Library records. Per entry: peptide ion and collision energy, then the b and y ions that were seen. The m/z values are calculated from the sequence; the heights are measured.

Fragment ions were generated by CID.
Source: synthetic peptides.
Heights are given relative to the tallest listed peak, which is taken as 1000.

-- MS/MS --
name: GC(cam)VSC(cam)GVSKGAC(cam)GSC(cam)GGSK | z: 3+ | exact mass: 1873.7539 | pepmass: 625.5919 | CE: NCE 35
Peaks
779.824 (1000)(y16++) 829.358 (731)(y17++) 578.248 (169)(y12++) 656.293 (139)(y14++) 736.308 (137)(y15++) 812.303 (135)(y8) 652.272 (111)(y7) 532.237 (107)(b11++)
406.655 (63)(y8++) 612.252 (63)(b12++) 218.059 (47)(b2) 595.250 (47)(y6) 317.128 (45)(b3) 720.280 (41)(b7) 940.361 (36)(y10) 404.160 (31)(b4)
534.732 (28)(y11++) 1063.466 (27)(b11) 821.315 (25)(b17++) 564.190 (23)(b5) 496.718 (21)(b10++) 508.218 (19)(y5) 807.312 (19)(b8) 864.831 (19)(b18++)
640.763 (17)(b13++) 684.279 (16)(b14++) 764.294 (15)(b15++) 792.805 (15)(b16++) 883.340 (14)(y9) 935.407 (12)(b9) 470.684 (11)(y10++) 442.173 (11)(y9++)
992.429 (9)(b10) 348.188 (9)(y4) 468.207 (5)(b9++) 291.166 (3)(y3) 909.374 (3)(y18++) 234.145 (2)(y2) 1155.488 (2)(y12) 326.640 (1)(y7++)
298.129 (1)(y6++) 1068.456 (1)(y11) 1223.497 (1)(b12) 1280.518 (1)(b13) 1367.550 (1)(b14) 1558.641 (1)(y16) 1311.578 (1)(y14) 1471.609 (1)(y15)

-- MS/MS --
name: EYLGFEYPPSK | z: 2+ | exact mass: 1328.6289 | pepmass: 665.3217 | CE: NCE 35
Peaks
428.250 (1000)(y4) 924.446 (621)(y8) 720.356 (617)(y6) 591.314 (476)(y5) 902.393 (363)(b7) 519.269 (278)(y9++) 867.425 (242)(y7) 1037.530 (225)(y9)
610.287 (173)(b5) 293.113 (115)(b2) 739.330 (101)(b6) 600.800 (89)(y10++) 331.198 (86)(y3) 463.219 (64)(b4) 999.446 (52)(b8) 406.197 (49)(b3)
462.727 (46)(y8++) 1183.531 (36)(b10) 434.216 (32)(y7++) 1200.594 (17)(y10) 1096.499 (13)(b9) 234.145 (13)(y2) 296.160 (8)(y5++)

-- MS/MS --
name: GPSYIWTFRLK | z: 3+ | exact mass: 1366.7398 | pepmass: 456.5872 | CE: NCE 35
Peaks
563.824 (1000)(y8++) 155.081 (829)(b2) 482.292 (726)(y7++) 425.750 (446)(y6++) 664.414 (188)(y5) 405.177 (183)(b4) 332.711 (126)(y5++) 242.114 (113)(b3)
850.493 (109)(y6) 655.866 (98)(y10++) 518.261 (86)(b5) 611.324 (65)(b10++) 554.782 (58)(b9++) 282.187 (38)(y4++) 704.340 (31)(b6) 260.197 (22)(y2)
147.113 (18)(y1) 963.577 (12)(y7) 805.388 (6)(b7) 208.653 (4)(y3++) 952.456 (1)(b8) 1108.557 (1)(b9)

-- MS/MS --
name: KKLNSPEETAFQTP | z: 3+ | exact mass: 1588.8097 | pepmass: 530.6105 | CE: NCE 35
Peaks
737.880 (1000)(b13++) 687.357 (215)(b12++) 623.327 (80)(b11++) 514.275 (69)(b9++) 399.229 (53)(b7++) 549.793 (52)(b10++) 463.751 (51)(b8++) 664.330 (27)(y6)
571.356 (25)(b5) 217.118 (25)(y2) 484.324 (22)(b4) 731.365 (21)(y13++) 797.452 (14)(b7) 370.281 (11)(b3) 668.409 (10)(b6) 286.182 (7)(b5++)
334.708 (6)(b6++) 345.177 (6)(y3) 563.282 (5)(y5) 926.494 (4)(b8) 257.197 (4)(b2) 793.373 (1)(y7) 922.415 (1)(y8) 1098.579 (1)(b10)
1019.468 (1)(y9) 1027.542 (1)(b9) 1245.647 (1)(b11)

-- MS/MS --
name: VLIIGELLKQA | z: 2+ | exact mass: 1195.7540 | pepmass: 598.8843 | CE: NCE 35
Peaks
554.360 (1000)(b10++) 979.655 (367)(b9) 851.560 (325)(b8) 738.476 (188)(b7) 346.208 (129)(y3) 492.808 (113)(y9++) 218.114 (109)(y2) 758.441 (72)(y7)
572.377 (68)(y5) 439.328 (63)(b4) 213.160 (55)(b2) 871.525 (55)(y8) 459.293 (51)(y4) 625.392 (49)(b6) 326.244 (39)(b3) 549.350 (37)(y10++)
1107.714 (13)(b10) 351.213 (12)(y6++)

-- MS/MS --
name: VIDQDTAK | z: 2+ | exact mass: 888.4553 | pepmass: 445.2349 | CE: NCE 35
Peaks
677.310 (1000)(y6) 672.320 (433)(b6) 213.160 (233)(b2) 328.187 (113)(b3) 562.283 (99)(y5) 434.225 (82)(y4) 218.150 (72)(y2) 571.272 (71)(b5)
395.701 (51)(y7++) 147.113 (45)(y1) 790.394 (44)(y7) 743.357 (23)(b7) 339.159 (19)(y6++) 456.245 (18)(b4) 319.198 (18)(y3)

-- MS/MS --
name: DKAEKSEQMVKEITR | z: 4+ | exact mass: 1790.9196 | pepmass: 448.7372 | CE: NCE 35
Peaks
516.940 (1000)(y13+++) 518.293 (241)(y4) 610.819 (185)(y10++) 389.251 (121)(y3) 572.304 (95)(b5) 573.777 (88)(b10++) 175.119 (77)(y1) 559.638 (72)(y14+++)
276.167 (71)(y2) 438.752 (71)(y7++) 493.261 (64)(y12+++) 502.781 (61)(y8++) 646.388 (58)(y5) 506.261 (56)(b13+++) 567.303 (53)(y9++) 674.866 (52)(y11++)
407.548 (50)(y10+++) 468.566 (37)(b12+++) 323.698 (34)(y5++) 315.166 (30)(b3) 637.824 (28)(b11++) 244.129 (28)(b2) 524.242 (28)(b9++) 458.722 (26)(b8++)
373.232 (26)(y6++) 394.693 (24)(b7++) 539.943 (20)(b14+++) 195.129 (18)(y3++) 425.552 (17)(b11+++) 745.457 (14)(y6) 259.650 (11)(y4++) 1146.546 (11)(b10)
286.656 (11)(b5++) 330.172 (10)(b6++) 739.388 (10)(y12++) 349.831 (10)(b9+++) 702.345 (9)(b12++) 306.151 (7)(b8+++) 335.523 (6)(y8+++) 158.087 (6)(b3++)
263.464 (6)(b7+++) 216.134 (6)(y5+++) 659.336 (5)(b6) 876.497 (5)(y7) 249.157 (5)(y6+++) 788.378 (4)(b7) 191.439 (4)(b5+++) 1047.478 (3)(b9)
450.247 (3)(y11+++) 916.437 (3)(b8) 220.450 (2)(b6+++) 138.587 (1)(y2++) 809.411 (1)(b14++) 444.209 (1)(b4) 1004.556 (1)(y8)

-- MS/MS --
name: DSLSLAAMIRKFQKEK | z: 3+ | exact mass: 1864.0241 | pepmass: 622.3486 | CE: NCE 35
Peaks
775.448 (1000)(y13++) 675.390 (402)(y11++) 731.932 (341)(y12++) 831.990 (336)(y14++) 604.353 (118)(y9++) 639.871 (84)(y10++) 859.967 (57)(b15++) 538.832 (42)(y8++)
587.304 (40)(b6) 529.787 (38)(b10++) 516.266 (30)(b5) 403.182 (30)(b4) 795.445 (29)(b14++) 203.066 (21)(b2) 316.150 (20)(b3) 679.377 (18)(y5)
482.290 (17)(y7++) 807.472 (16)(y6) 658.341 (16)(b7) 532.309 (14)(y4) 875.506 (11)(y15++) 404.240 (11)(y6++) 404.250 (11)(y3) 340.192 (9)(y5++)
789.381 (9)(b8) 731.398 (8)(b13++) 276.155 (7)(y2) 1058.566 (5)(b10) 902.465 (4)(b9) 1186.661 (2)(b11) 963.573 (1)(y7) 1076.657 (1)(y8)
1333.730 (1)(b12) 1349.772 (1)(y11) 1278.735 (1)(y10) 1207.698 (1)(y9)

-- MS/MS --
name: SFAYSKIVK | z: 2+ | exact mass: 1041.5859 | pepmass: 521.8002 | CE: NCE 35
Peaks
808.493 (1000)(y7) 737.456 (479)(y6) 404.750 (350)(y7++) 235.108 (350)(b2) 574.392 (254)(y5) 896.488 (202)(b8) 306.145 (173)(b3) 478.284 (148)(y8++)
797.419 (77)(b7) 469.208 (42)(b4) 487.360 (41)(y4) 359.265 (40)(y3) 246.181 (38)(y2) 556.240 (37)(b5) 684.335 (26)(b6) 369.231 (15)(y6++)
399.213 (12)(b7++) 147.113 (5)(y1) 244.184 (4)(y4++) 955.561 (3)(y8) 448.747 (3)(b8++)

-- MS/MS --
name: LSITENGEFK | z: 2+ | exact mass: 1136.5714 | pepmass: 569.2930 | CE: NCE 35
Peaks
824.378 (1000)(y7) 937.463 (553)(y8) 469.235 (476)(y8++) 723.331 (388)(y6) 594.288 (203)(y5) 1024.495 (146)(y9) 201.123 (98)(b2) 294.181 (89)(y2)
415.255 (86)(b4) 480.245 (71)(y4) 512.751 (43)(y9++) 544.298 (39)(b5) 844.405 (38)(b8) 991.473 (24)(b9) 423.224 (20)(y3) 314.207 (18)(b3)
658.341 (14)(b6) 715.362 (8)(b7) 412.693 (8)(y7++) 362.169 (1)(y6++)

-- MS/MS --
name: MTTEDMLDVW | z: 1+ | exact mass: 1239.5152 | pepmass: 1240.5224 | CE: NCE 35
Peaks
1036.433 (1000)(b9) 937.364 (251)(b8) 822.337 (85)(b7) 1008.434 (74)(y8) 709.253 (30)(b6) 778.344 (23)(y6) 907.387 (22)(y7) 578.213 (21)(b5)
1109.482 (19)(y9) 663.317 (17)(y5) 463.186 (7)(b4) 532.277 (6)(y4) 419.193 (2)(y3)

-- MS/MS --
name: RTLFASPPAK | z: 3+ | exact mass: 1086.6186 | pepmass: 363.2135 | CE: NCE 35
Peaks
338.692 (1000)(b6++) 412.255 (916)(y4) 499.287 (667)(y5) 295.176 (618)(b5++) 371.240 (573)(b3) 250.147 (537)(y5++) 518.309 (525)(b4) 589.346 (431)(b5)
570.325 (357)(y6) 285.666 (346)(y6++) 206.631 (246)(y4++) 259.658 (175)(b4++) 315.203 (163)(y3) 676.378 (86)(b6) 471.264 (47)(b9++) 258.156 (20)(b2)
147.113 (18)(y1) 415.742 (16)(y8++) 387.219 (14)(b7++) 359.200 (11)(y7++) 435.745 (9)(b8++) 218.150 (6)(y2) 717.393 (4)(y7) 186.124 (3)(b3++)
158.105 (1)(y3++)

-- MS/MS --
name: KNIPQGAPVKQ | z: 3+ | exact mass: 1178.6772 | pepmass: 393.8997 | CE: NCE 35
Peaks
355.203 (1000)(b7++) 471.293 (843)(y4) 236.150 (230)(y4++) 319.685 (146)(b6++) 638.362 (123)(b6) 291.174 (95)(b5++) 599.351 (93)(y6) 356.229 (82)(b3)
709.399 (55)(b7) 271.668 (52)(y5++) 412.735 (51)(y8++) 581.341 (29)(b5) 526.298 (28)(y10++) 300.179 (22)(y6++) 453.264 (22)(b9++) 453.282 (22)(b4)
374.240 (19)(y3) 517.311 (17)(b10++) 542.330 (9)(y5) 364.208 (7)(y7++) 275.171 (7)(y2) 403.730 (6)(b8++) 469.277 (6)(y9++) 147.076 (5)(y1)
243.145 (3)(b2) 905.520 (2)(b9) 824.462 (1)(y8) 727.410 (1)(y7) 138.089 (1)(y2++)

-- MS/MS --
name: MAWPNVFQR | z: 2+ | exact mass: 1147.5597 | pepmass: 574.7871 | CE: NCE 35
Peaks
760.410 (1000)(y6) 473.748 (842)(y7++) 389.164 (304)(b3) 946.489 (86)(y7) 450.246 (73)(y3) 699.328 (50)(b6) 380.709 (48)(y6++) 203.085 (28)(b2)
663.357 (25)(y5) 1017.526 (21)(y8) 509.267 (19)(y8++) 974.455 (18)(b8) 175.119 (16)(y1) 486.217 (12)(b4) 549.314 (11)(y4) 303.178 (11)(y2)
846.397 (10)(b7) 600.260 (4)(b5) 332.182 (2)(y5++)